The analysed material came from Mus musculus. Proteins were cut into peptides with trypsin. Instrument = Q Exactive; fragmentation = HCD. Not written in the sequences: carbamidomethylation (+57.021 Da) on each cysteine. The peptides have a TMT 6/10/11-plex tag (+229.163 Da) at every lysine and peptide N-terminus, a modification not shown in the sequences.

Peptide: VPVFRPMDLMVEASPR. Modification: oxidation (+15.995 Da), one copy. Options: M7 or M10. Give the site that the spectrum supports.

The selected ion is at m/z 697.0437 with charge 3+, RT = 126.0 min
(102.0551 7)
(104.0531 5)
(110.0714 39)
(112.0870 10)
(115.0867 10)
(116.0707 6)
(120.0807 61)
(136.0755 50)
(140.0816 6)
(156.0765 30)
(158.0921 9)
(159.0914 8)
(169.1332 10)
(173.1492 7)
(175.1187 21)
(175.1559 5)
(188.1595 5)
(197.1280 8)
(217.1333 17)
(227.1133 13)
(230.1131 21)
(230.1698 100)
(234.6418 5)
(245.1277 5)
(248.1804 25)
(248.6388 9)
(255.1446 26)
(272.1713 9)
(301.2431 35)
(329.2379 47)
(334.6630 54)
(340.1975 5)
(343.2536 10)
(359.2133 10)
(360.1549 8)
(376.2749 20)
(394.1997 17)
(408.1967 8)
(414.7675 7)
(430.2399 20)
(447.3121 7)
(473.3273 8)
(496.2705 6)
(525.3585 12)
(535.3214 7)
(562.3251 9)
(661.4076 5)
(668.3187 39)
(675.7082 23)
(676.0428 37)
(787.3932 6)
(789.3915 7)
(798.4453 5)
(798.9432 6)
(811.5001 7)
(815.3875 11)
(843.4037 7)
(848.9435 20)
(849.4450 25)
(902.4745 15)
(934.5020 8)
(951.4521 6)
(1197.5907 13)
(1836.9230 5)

y7 at 789.3915 and y8 at 902.4745 can be matched with the modification on M7, but not with it on M10. M7 is the modified position, so the peptide reads VPVFRPM(ox)DLMVEASPR.

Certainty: 99%
Peak labels:
102.06 imm. E
104.05 imm. M
112.09 imm. R-NH3
120.08 imm. F
158.09 y1-NH3
175.12 y1
230.17 intact tag
255.14 y2-NH3
272.17 y2
301.24 a1
329.24 b1
414.77 b5 2+
430.24 y4
525.36 b3
675.71 parent-CH4SO 3+
676.04 parent-CH4SO 3+ isotope
789.39 y7
811.50 b5-NH3
902.47 y8
1197.59 y11-CH4SO